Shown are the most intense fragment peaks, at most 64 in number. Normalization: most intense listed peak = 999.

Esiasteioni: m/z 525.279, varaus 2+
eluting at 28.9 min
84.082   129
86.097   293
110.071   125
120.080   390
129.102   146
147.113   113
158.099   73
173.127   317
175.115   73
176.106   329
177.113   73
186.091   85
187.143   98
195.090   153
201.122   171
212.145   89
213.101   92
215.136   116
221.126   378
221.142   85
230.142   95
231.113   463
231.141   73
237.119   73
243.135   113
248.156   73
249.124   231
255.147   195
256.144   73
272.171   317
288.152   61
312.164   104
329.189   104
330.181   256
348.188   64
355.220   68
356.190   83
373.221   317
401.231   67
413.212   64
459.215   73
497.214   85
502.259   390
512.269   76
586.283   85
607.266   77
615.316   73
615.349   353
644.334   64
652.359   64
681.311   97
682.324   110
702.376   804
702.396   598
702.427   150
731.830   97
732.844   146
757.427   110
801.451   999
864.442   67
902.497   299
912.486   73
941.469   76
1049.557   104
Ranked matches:
1. FTVSLETPR: 99%
Mods: none
Formula: C47H76N12O15
Monoisotopic mass: 1048.5553 Da
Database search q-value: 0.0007
Precursor neutral mass: 1048.543 Da
Order not shown by the fragments: none
Assignments:
175.115,y1 +R
272.171,y2 +P
373.221,y3 +T
502.259,y4 +E
615.349,y5 +L
702.376,y6 +S
801.451,y7 +V
401.231,y7^2+
902.497,y8 +T
249.124,b2 +FT
348.188,b3 +V
255.147,y2-17
356.190,y3-17
231.113,b2-18
330.181,b3-18
221.126,a2
201.122,TV internal
243.135,LE internal
86.097,immonium L/I
120.080,immonium F

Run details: Sample from Schistosoma haematobium. Adult/egg ES from 72 h serum-free Basch culture, tegument by freeze/thaw/vortex, SEA by urea/SDS lysis; OFFGEL fractionation (24 fractions) or in-solution trypsin digest; C18 nanoLC, TripleTOF 5600 DDA (IDA, top 20). Conditions of this sample: run type: fraction series; strain: Egyptian strain; extract: OFFGEL fraction, trypsin digest; fraction: 9. Cleavage enzyme: trypsin. Which instrument? TripleTOF 5600.